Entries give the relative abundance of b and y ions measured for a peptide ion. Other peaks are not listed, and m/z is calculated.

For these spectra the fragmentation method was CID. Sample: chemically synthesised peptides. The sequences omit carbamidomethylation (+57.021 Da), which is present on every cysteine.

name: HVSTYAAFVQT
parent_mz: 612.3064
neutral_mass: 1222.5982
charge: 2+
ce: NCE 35
mz_values: [248.124, 330.161, 347.193, 365.680, 425.214, 439.214, 488.748, 494.261, 552.777, 565.298, 588.278, 636.335, 659.315, 730.352, 877.420, 976.489, 1104.547]
intensity_values: [0.156, 0.044, 0.156, 0.044, 0.044, 0.289, 1.000, 0.289, 0.956, 0.200, 0.244, 0.067, 0.133, 0.444, 0.578, 0.556, 0.044]
label: ["y2", "b6++", "y3", "b7++", "b4", "b8++", "b9++", "y4", "b10++", "y5", "b5", "y6", "b6", "b7", "b8", "b9", "b10"]

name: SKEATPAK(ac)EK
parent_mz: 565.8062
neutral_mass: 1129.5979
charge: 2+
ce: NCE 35
mz_values: [216.134, 276.155, 307.661, 345.177, 358.203, 416.214, 428.232, 446.261, 458.243, 492.753, 517.298, 522.290, 614.351, 715.398, 786.436, 855.457, 915.478, 984.500]
intensity_values: [0.260, 0.060, 0.020, 0.140, 0.010, 0.110, 0.020, 0.060, 0.030, 0.030, 0.340, 0.070, 0.630, 0.350, 0.550, 0.090, 1.000, 0.120]
label: ["b2", "y2", "b6++", "b3", "y6++", "b4", "b8++", "y3", "y8++", "b9++", "y4", "y9++", "y5", "y6", "y7", "b8", "y8", "b9"]

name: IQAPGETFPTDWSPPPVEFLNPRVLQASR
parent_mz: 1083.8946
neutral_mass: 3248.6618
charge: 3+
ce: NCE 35
mz_values: [463.780, 650.878, 697.352, 813.460, 844.420, 861.986, 954.029, 1040.596, 1047.068, 1104.582, 1157.547, 1203.632, 1277.166, 1327.690, 1343.627, 1392.211, 1420.722, 1430.659, 1469.248]
intensity_values: [0.054, 0.081, 0.027, 0.027, 0.108, 0.081, 0.325, 0.054, 0.460, 0.081, 0.054, 1.000, 0.270, 0.216, 0.027, 0.027, 0.054, 0.054, 0.568]
label: ["y8++", "y11++", "b7", "y14++", "b8", "y15++", "y17++", "y9", "y18++", "y19++", "b11", "y21++", "y22++", "y23++", "b12", "y24++", "y25++", "b13", "y26++"]

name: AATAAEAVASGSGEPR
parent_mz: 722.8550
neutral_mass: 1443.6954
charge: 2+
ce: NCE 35
mz_values: [244.129, 272.172, 315.166, 386.203, 401.214, 430.217, 458.236, 515.246, 545.268, 586.283, 601.294, 602.289, 651.818, 685.352, 687.336, 689.321, 756.389, 760.358, 843.421, 859.427, 900.442, 930.464, 987.474, 1044.496, 1059.506, 1130.544, 1173.538]
intensity_values: [0.010, 0.370, 0.010, 0.020, 0.070, 0.010, 0.170, 0.050, 0.110, 0.140, 0.030, 1.000, 0.010, 0.320, 0.060, 0.800, 0.470, 0.450, 0.780, 0.160, 0.080, 0.130, 0.150, 0.050, 0.070, 0.040, 0.610]
label: ["b3", "y2", "b4", "b5", "y3", "y9++", "y4", "b6", "y5", "b7", "y13++", "y6", "y14++", "b8", "y15++", "y7", "b9", "y8", "b10", "y9", "b11", "y10", "b12", "b13", "y11", "y12", "b14"]

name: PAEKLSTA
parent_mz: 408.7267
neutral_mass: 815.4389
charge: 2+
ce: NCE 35
mz_values: [169.097, 191.103, 260.160, 270.163, 278.135, 298.140, 313.679, 364.203, 391.219, 426.235, 519.314, 539.319, 626.351, 648.356, 719.393, 727.398]
intensity_values: [0.320, 0.120, 0.040, 0.010, 0.040, 0.130, 0.020, 0.290, 0.950, 0.080, 0.160, 0.120, 0.150, 1.000, 0.640, 0.090]
label: ["b2", "y2", "y5++", "b5++", "y3", "b3", "b6++", "b7++", "y4", "b4", "y5", "b5", "b6", "y6", "y7", "b7"]

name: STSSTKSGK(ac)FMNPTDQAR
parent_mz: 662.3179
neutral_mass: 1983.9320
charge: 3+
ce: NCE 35
mz_values: [246.156, 276.119, 295.648, 344.175, 363.151, 374.215, 401.196, 453.730, 464.199, 466.716, 489.242, 527.264, 540.251, 590.289, 592.294, 625.303, 649.806, 653.814, 679.326, 687.342, 697.330, 698.332, 736.347, 748.856, 761.378, 801.385, 806.370, 811.901, 855.417, 870.399, 898.933, 905.917, 906.453, 932.425, 949.457, 1053.521, 1079.494, 1184.562, 1298.604]
intensity_values: [0.050, 0.020, 0.010, 0.140, 0.030, 0.040, 0.100, 0.010, 0.040, 0.090, 0.090, 0.170, 0.110, 0.120, 0.220, 0.040, 1.000, 0.370, 0.030, 0.720, 0.080, 0.060, 0.030, 0.040, 0.070, 0.430, 0.070, 0.140, 0.110, 0.080, 0.610, 0.050, 0.150, 0.070, 0.030, 0.070, 0.050, 0.070, 0.080]
label: ["y2", "b3", "y5++", "y6++", "b4", "y3", "y7++", "b9++", "b5", "y8++", "y4", "b10++", "y9++", "y5", "b6", "y10++", "b12++", "y11++", "b7", "y6", "y12++", "b13++", "b8", "b14++", "y13++", "y7", "b15++", "y14++", "y15++", "b16++", "y16++", "b17++", "b9", "y8", "y17++", "b10", "y9", "b11", "b12"]

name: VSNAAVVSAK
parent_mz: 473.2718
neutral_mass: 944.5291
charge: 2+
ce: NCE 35
mz_values: [147.113, 187.108, 218.150, 301.151, 305.182, 372.188, 380.222, 404.250, 423.738, 443.225, 503.319, 542.293, 574.356, 641.362, 645.393, 728.394, 759.436, 799.431, 846.468]
intensity_values: [0.020, 0.280, 0.050, 0.130, 0.340, 0.470, 0.260, 0.350, 0.080, 0.220, 0.490, 0.170, 0.960, 0.140, 0.360, 0.020, 1.000, 0.030, 0.290]
label: ["y1", "b2", "y2", "b3", "y3", "b4", "y8++", "y4", "y9++", "b5", "y5", "b6", "y6", "b7", "y7", "b8", "y8", "b9", "y9"]

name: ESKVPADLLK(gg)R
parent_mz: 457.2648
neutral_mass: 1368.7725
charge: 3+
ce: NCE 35
mz_values: [175.119, 209.132, 265.674, 271.153, 322.216, 364.185, 379.730, 415.248, 417.257, 420.727, 444.245, 463.775, 477.269, 513.309, 530.341, 541.298, 577.356, 598.338, 612.335, 620.872, 643.425, 727.362, 758.452, 840.446]
intensity_values: [0.130, 0.040, 0.260, 0.030, 0.670, 0.020, 0.190, 0.070, 1.000, 0.110, 0.050, 0.110, 0.050, 0.040, 0.820, 0.020, 0.040, 0.060, 0.030, 0.030, 0.100, 0.080, 0.050, 0.040]
label: ["y1", "y2++", "y3++", "b5++", "y4++", "b7++", "y5++", "y6++", "y2", "b8++", "b4", "y7++", "b9++", "y8++", "y3", "b5", "y9++", "b10++", "b6", "y10++", "y4", "b7", "y5", "b8"]